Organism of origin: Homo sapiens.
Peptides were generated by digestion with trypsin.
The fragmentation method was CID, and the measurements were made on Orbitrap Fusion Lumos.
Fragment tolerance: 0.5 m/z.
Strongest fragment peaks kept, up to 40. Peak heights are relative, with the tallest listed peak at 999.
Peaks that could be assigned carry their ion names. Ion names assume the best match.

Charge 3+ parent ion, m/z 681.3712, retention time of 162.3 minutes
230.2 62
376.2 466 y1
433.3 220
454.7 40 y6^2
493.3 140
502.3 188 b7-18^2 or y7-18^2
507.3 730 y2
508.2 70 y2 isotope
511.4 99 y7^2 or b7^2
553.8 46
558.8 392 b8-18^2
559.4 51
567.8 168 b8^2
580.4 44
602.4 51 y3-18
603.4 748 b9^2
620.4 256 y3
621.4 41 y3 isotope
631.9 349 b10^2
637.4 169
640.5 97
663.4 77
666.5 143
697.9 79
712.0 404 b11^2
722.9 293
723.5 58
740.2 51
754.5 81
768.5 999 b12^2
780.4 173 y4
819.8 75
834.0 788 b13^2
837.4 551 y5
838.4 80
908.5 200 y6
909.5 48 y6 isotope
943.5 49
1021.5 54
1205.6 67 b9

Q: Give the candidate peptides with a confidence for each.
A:
- [+229.1629]-HGYIFSSLAGC[+57.0215]LMK[+229.1629]: 0.99

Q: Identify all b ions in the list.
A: b8, b9, b10, b11, b12 and b13.